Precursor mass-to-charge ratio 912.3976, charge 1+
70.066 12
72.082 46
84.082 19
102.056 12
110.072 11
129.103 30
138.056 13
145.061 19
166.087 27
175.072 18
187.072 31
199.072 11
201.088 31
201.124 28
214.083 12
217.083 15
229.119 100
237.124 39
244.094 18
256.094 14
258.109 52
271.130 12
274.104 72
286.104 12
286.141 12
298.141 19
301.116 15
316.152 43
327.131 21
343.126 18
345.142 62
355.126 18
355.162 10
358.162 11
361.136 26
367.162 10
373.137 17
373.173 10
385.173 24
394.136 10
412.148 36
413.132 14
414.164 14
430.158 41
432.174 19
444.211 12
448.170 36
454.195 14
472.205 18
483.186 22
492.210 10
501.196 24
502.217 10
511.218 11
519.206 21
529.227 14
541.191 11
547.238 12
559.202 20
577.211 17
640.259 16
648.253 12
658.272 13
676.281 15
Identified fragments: y1 (166.087) | y2 (237.124) | b2 (229.119) | b3 (316.152) | b6 (547.238) | b7 (676.281) | y5-H2O (492.210) | b4-H2O (385.173) | b5-H2O (472.205) | b6-H2O (529.227) | b7-H2O (658.272) | a2 (201.124) | SGE-H2O internal (256.094) | GEA internal (258.109) | SGE internal (274.104) | SGEA internal (345.142) | SSGE internal (361.136) | imm. V (72.082) | imm. E (102.056)
Possible identities: {"VESSSGEAF": 0.99}
Modifications: none; Share of listed intensity explained: 44%; Cleavages seen: 5 of 8; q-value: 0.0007; Neutral mass: 911.390 Da; Residues the ladder does not order: V1-E2, S4-G6

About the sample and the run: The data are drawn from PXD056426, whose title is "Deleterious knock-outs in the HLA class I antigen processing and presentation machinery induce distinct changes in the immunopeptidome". The sample was sourced from Homo sapiens. The study examines how knocking out single genes of the HLA class I antigen processing and presentation machinery (B2M, TAP1, TAP2, TAPBP, IRF2, PDIA3, ERAP1, GANAB, SPPL3, CANX, CALR) in isogenic HAP1 cells changes the presented immunopeptidome compared with wild type cells. Three biological replicates per clone were immunoprecipitated for HLA-I peptides and measured by DDA and DIA, alongside shotgun proteomics. HLA-I complexes immunoprecipitated with cross-linked W6/32 antibody from 10^8 cells, C18 desalting, iRT spike-in; Easy-nLC 1200 with 450 mm C18 column, 120 min gradient, Q Exactive HF-X, DDA Top20 and DIA. Recorded for this sample: strain: HAP1; material: cultured cells; extract: HLA class I immunopeptides (W6/32 immunoprecipitation). The experiment did not involve protease digestion of the sample. The data were collected using HCD fragmentation.